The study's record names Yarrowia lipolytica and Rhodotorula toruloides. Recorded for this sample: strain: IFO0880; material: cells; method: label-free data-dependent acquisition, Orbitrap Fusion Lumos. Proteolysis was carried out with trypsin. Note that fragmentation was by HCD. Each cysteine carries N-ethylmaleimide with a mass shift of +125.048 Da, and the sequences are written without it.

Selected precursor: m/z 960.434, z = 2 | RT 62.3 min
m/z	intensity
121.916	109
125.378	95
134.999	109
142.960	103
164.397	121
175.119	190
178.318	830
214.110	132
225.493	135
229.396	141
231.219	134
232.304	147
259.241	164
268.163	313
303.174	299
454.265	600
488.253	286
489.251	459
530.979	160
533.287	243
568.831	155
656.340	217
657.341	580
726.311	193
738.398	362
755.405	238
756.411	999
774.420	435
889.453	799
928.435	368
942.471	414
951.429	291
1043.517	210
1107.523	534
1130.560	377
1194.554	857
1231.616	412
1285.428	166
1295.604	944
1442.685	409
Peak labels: y_1 at 175.119, y_2 at 303.174, y_4 at 533.287, y_8 at 889.453, y_10 at 1107.523, y_11 at 1194.554, y_12 at 1295.604, y_13 at 1442.685, b_7 at 726.311, y_9-H2O at 942.471, y_11-CH4SO at 1130.560, precursor-CH4SO²⁺ at 928.435, precursor-H2O²⁺ at 951.429
Assignment: AYGDAFTSM(ox)AGGLEMVQR
Match confidence: 90%
Modifications: oxidation on M9 | Chemical formula: C81H126N22O28S2 | Matched intensity: 43% | Neutral mass: 1918.853 Da | Residues whose order the peaks leave open: A1-A5, M9-A10, G11-E14, M15-V16